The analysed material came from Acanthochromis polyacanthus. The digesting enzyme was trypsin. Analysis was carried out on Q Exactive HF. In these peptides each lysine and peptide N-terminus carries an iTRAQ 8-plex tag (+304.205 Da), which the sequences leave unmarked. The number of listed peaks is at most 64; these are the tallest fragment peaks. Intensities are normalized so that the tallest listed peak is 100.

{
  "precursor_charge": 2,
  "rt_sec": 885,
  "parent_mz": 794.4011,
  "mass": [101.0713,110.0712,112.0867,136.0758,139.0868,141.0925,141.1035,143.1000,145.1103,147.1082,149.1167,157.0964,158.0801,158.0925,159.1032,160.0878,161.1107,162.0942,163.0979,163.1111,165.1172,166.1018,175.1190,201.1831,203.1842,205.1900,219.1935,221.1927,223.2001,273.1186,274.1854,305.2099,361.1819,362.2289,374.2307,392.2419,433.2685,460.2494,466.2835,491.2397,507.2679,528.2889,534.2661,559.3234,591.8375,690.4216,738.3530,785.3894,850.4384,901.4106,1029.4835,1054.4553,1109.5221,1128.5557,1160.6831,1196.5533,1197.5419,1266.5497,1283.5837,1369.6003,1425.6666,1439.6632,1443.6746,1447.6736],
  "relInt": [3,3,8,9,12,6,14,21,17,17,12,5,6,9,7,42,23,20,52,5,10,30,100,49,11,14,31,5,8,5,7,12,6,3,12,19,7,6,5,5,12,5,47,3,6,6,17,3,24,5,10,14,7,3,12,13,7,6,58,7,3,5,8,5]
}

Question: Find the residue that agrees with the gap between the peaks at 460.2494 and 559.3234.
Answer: Observed difference: 99.0740. Matching residue: valine (V). Residue mass: 99.0684.

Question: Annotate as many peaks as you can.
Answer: 101.07 Q immonium; 112.09 R-NH3 immonium; 136.08 Y immonium; 158.09 y1-NH3; 175.12 y1; 273.12 y2-NH3; 305.21 tag ion; 361.18 y3; 392.24 b1; 460.25 y4; 559.32 y5; 738.35 b5; 785.39 precursor-H2O++; 850.44 y7; 901.41 b6; 1029.48 b7; 1109.52 y10; 1128.56 b8; 1196.55 y11

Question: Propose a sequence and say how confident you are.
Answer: SSGSDYQVVADR (0.99)

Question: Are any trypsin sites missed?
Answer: No.

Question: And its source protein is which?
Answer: Nucleoporin NUP53 (A0A3Q1EGS1), residues 264 to 275.

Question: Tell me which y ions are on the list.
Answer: y1, y3, y4, y5, y7, y10 and y11.

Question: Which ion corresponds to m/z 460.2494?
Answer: The identity of the m/z 460.2494 peak is y4: the last 4 residues (VADR), charge 1+.